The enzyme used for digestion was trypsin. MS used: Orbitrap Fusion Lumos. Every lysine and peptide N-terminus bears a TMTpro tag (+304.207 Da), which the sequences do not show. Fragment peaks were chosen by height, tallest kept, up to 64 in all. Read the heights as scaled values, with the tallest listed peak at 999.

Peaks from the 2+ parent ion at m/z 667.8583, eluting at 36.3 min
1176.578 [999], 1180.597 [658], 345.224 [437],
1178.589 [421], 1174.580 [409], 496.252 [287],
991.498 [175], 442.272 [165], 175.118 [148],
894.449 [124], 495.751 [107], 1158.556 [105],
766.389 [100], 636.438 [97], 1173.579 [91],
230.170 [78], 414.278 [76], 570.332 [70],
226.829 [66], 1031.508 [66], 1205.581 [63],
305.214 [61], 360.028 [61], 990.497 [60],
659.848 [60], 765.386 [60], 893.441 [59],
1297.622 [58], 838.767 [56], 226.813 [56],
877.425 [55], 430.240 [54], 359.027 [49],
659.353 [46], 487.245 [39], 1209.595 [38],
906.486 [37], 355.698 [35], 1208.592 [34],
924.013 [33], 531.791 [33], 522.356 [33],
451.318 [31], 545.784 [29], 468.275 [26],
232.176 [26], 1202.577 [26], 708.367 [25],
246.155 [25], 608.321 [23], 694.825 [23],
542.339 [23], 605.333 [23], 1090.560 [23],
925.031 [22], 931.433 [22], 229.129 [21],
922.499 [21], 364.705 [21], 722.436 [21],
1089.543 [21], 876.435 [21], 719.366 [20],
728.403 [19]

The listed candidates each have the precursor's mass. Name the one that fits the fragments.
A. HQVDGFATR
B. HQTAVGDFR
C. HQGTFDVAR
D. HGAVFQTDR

Best fit: C
Matched b and y fragment ions: 5 for A, 5 for B, 12 for C and 5 for D.

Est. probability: 0.99
Fragment annotation:
345.22,y3
442.27,b1
175.12,y1
495.75,b6++
414.28,a1
570.33,b2
305.21,cleaved tag
990.50,b6
659.85,parent-NH3++ M+1
765.39,y7
893.44,y8
659.35,parent-NH3++
355.70,b4-H2O++
708.37,y6
246.16,y2
542.34,a2
229.13,y2-NH3
364.71,b4++
728.40,b4